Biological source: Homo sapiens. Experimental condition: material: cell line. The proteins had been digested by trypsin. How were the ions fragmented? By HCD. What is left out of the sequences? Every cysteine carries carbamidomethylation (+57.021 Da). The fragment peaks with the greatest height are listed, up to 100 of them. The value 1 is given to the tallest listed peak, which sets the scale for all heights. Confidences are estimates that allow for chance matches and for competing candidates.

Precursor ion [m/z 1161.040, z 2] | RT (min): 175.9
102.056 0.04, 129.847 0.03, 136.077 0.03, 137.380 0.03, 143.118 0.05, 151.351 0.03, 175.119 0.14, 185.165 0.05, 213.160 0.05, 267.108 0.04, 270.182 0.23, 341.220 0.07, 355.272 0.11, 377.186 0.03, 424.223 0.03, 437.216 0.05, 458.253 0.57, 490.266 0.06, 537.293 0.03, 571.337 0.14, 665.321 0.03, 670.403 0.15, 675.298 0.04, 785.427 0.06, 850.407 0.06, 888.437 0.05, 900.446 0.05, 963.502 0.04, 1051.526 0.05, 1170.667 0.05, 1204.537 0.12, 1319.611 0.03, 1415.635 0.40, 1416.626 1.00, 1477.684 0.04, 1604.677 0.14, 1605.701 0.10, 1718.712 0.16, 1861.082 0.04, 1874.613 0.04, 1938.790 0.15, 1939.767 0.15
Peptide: IVGIGYNGMPN[+0.9840]GCSDDVLPWR
Match confidence: 0.95
Chemical formula: C101H153N27O32S2 | Monoisotopic mass: 2320.0616 Da | Share of listed intensity explained: 65% | From protein: Deoxycytidylate deaminase (DCTD, P32321) | Residues: 48-68 | Taxon: Homo sapiens | Precursor neutral mass: 2320.065 Da | Order taken from the database: I1-V2, G5-Y6, G8-M9, P10-N11, G12-S14, P19-W20
Assigned peaks: 175.119: y1, 458.253: y3, 571.337: y4, 670.403: y5, 785.427: y6, 900.446: y7, 1204.537: y10, 1416.626: y12, 1604.677: y14, 1718.712: y15, 1938.790: y17, 213.160: b2, 270.182: b3, 888.437: b9-NH3, 185.165: a2, 136.077: Imm-Y